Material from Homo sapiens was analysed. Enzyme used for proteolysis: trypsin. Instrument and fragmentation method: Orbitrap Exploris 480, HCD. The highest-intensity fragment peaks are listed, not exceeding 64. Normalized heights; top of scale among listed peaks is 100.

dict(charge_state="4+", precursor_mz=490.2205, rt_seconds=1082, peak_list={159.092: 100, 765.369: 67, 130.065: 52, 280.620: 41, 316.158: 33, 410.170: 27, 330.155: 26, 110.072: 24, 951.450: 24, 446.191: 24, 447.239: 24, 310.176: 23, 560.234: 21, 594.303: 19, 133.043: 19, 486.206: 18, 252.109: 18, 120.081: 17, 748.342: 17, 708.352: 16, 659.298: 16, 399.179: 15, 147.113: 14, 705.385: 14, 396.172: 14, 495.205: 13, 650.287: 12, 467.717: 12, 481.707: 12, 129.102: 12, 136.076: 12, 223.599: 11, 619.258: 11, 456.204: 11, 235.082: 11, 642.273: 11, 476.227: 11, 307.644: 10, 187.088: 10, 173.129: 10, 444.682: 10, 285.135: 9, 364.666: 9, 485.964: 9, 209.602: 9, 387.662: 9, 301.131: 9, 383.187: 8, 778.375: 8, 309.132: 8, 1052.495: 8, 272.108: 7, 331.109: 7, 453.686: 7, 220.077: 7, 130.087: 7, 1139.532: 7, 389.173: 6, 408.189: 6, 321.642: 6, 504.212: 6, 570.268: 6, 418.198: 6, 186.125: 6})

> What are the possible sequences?
NHGHNVC(+57.02)STWGNFHYK
Confidence: 99%

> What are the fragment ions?
Imm-H: 110.072
Imm-F: 120.081
y1-H2O: 129.102
y1-NH3: 130.087
Imm-C(cam): 133.043
Imm-Y: 136.076
y1: 147.113
Imm-W: 159.092
b4++: 223.599
b2-NH3: 235.082
b2: 252.109
b5-NH3++: 272.108
b5++: 280.620
internal-FH: 285.135
internal-HY: 301.131
b3: 309.132
y2: 310.176
b6-NH3++: 321.642
b6++: 330.155
y6++: 383.187
internal-NFH: 399.179
b7++: 410.170
a4: 418.198
b8-H2O++: 444.682
b4: 446.191
y3: 447.239
b8++: 453.686
internal-GNFH: 456.204
y7-NH3++: 467.717
y7++: 476.227
precursor-NH3++++: 485.964
b9-H2O++: 495.205
b9++: 504.212
b5: 560.234
y9++: 570.268
y4: 594.303
b6-NH3: 642.273
y10++: 650.287
b6: 659.298
y5: 708.352
y6-NH3: 748.342
y6: 765.369
y7: 951.450
y8: 1052.495
y9: 1139.532